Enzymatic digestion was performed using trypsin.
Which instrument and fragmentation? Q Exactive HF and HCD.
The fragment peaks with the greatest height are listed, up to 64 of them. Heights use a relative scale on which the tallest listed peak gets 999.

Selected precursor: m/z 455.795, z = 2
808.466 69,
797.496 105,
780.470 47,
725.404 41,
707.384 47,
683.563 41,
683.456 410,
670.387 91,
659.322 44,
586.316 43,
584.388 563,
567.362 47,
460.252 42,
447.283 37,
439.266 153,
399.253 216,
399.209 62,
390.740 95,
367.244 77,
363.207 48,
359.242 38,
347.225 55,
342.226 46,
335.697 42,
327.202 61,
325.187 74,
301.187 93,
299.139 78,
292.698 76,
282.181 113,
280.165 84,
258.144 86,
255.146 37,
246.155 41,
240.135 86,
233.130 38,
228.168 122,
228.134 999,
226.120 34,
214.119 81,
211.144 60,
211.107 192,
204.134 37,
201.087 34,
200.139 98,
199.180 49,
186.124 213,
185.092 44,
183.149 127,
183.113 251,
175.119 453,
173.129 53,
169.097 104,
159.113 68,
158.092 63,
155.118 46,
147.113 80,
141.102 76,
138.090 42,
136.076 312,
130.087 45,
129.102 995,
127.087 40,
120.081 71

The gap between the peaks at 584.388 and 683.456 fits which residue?
The observed gap, 99.068, agrees with the residue mass of valine (V), 99.068.

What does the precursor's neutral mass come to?
Applying (m/z − 1.00728) × 2 yields 909.575 Da.

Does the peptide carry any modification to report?
Nope.

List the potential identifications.
LNVKPLAR
Certainty: 99%

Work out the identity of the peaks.
y1-NH3+ 158.092
y1+ 175.119
internal-PL-CO 183.149
internal-NV-CO 186.124
a2+ 200.139
b2-NH3+ 211.107
internal-PL 211.144
internal-NV 214.119
b2+ 228.134
y2+ 246.155
internal-PLA 282.181
y5++ 292.698
b3+ 327.202
y3+ 359.242
y7-NH3++ 390.740
y7++ 399.253
y4-NH3+ 439.266
p-NH3++ 447.283
y5-NH3+ 567.362
y5+ 584.388
y6+ 683.456
y7-NH3+ 780.470
y7+ 797.496

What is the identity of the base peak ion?
m/z 228.134 = b2+; the first 2 residues (LN), charge 1+.

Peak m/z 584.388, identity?
That's y5+ at m/z 584.388, in other words the last 5 residues (KPLAR), charge 1+.